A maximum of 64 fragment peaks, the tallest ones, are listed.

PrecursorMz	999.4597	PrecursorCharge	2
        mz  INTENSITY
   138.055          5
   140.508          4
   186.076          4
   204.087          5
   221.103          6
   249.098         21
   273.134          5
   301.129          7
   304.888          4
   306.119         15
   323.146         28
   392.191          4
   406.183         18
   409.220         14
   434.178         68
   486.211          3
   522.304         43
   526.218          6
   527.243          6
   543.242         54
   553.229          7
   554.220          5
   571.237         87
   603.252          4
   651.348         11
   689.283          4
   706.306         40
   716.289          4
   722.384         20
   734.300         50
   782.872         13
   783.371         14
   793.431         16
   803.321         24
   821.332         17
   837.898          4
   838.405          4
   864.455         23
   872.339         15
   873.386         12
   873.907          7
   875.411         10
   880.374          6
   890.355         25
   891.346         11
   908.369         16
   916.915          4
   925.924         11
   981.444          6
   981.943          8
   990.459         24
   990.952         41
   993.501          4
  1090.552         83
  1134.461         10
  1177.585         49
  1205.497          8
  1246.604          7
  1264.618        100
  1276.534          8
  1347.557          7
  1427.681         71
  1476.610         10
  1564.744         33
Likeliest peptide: (-17.03)-QHGQHYSSPEAAAEIRSF [99%]
Calculated mass: 1996.9028 Da; Error: +1.0 ppm; Bonds covered: 15 of 17; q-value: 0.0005
Explained peaks: [(1264.618, "y12"), (571.237, "b5"), (1090.552, "y10"), (1427.681, "y13"), (434.178, "b4"), (543.242, "a5"), (734.300, "b6"), (1177.585, "y11"), (522.304, "y4"), (990.952, "parent-NH3(2+)"), (706.306, "a6"), (1564.744, "y14"), (323.146, "HGQ internal"), (890.355, "b8-H2O"), (990.459, "parent-H2O(2+)"), (803.321, "b7-H2O"), (864.455, "y8"), (249.098, "b2"), (722.384, "y6"), (406.183, "a4"), (821.332, "b7"), (908.369, "b8"), (306.119, "b3"), (783.371, "y14(2+) M+1"), (409.220, "y3"), (782.872, "y14(2+)"), (891.346, "b8-NH3"), (651.348, "y5"), (1134.461, "b10"), (1476.610, "b14"), (875.411, "y16(2+)"), (1276.534, "b12"), (1205.497, "b11"), (301.129, "HY internal"), (553.229, "b5-H2O"), (1246.604, "y12-H2O"), (221.103, "a2"), (880.374, "a8"), (273.134, "HY-CO internal"), (838.405, "y15-H2O(2+) M+1"), (993.501, "y9"), (916.915, "b17(2+)"), (392.191, "y3-NH3"), (603.252, "b11(2+)"), (837.898, "y15-H2O(2+)"), (716.289, "b6-H2O"), (486.211, "GQHY internal")]

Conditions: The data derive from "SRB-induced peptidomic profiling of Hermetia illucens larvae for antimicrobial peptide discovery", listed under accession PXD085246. The sample under study is from Hermetia illucens. Sample conditions: material: whole larvae; time: fifth-instar larvae, 24 h after challenge; treatment: untreated control; extract: 8 M urea lysate, ultrafiltration filtrate (peptides). There was no protease digestion in this experiment. Run on Q Exactive HF-X, fragmented with HCD.